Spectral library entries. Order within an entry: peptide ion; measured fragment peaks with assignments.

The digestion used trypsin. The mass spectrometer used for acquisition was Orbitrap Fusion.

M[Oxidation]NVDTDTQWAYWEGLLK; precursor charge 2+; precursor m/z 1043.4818
(159.091 15) (Imm-W)
(169.097 10)
(173.128 8)
(175.120 28)
(185.128 12)
(185.165 9)
(198.088 16) (b2-64)
(217.063 24)
(217.082 22)
(242.149 14)
(245.058 11) (b2-17)
(246.182 10)
(260.196 12) (y2)
(262.085 100) (b2)
(269.125 12)
(270.180 40)
(297.156 14) (b3-64)
(353.217 14)
(361.154 61) (b3)
(430.302 46) (y4)
(547.299 40)
(559.340 18) (y5)
(586.317 47)
(648.348 39)
(745.421 57) (y6)
(904.950 17)
(908.494 22) (y7)
(909.485 20)
(979.523 21) (y8)
(987.523 99)
(1101.570 55)
(1165.606 39) (y9)
(1214.645 23)
(1430.728 67)
(1577.809 48)
(1610.780 17) (y13)
(1726.835 22)
(1825.819 17)
Probability: 99%

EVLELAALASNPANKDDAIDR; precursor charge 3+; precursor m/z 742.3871
(157.134 9) (int. LA-28)
(175.119 59) (y1)
(183.112 20)
(183.149 11)
(185.128 39) (int. LA)
(185.165 22)
(201.123 100) (a2)
(202.083 11) (int. SN)
(211.108 10) (b2-18)
(215.139 16) (int. LE-28)
(228.135 10)
(229.118 63) (b2)
(231.114 11)
(240.098 10)
(243.133 87) (int. LE)
(256.165 66) (int. LAA)
(277.119 11)
(314.170 12) (int. ELA)
(324.193 37) (b3-18)
(325.187 11)
(327.204 16) (int. AALA)
(341.252 10)
(342.203 12) (b3)
(356.217 17) (int. LEL)
(385.213 11) (y3-18)
(388.151 12)
(395.226 11)
(453.234 21) (b4-18)
(474.265 40) (y4)
(557.777 19) (y10(2+))
(558.279 20) (y10(2+) iso1)
(589.291 42) (y5)
(606.789 13)
(610.326 14)
(658.318 23) (y12(2+))
(677.398 15)
(693.836 22) (y13(2+))
(724.364 38)
(750.876 13)
(780.354 14)
(785.891 19) (y15(2+))
(821.418 35) (y16(2+))
(877.960 19) (y17(2+))
(878.447 59)
(946.467 16) (y8)
(947.469 16) (y8 iso1)
(1114.547 99) (y10)
(1315.635 53) (y12)
(1386.651 21) (y13)
Probability: 99%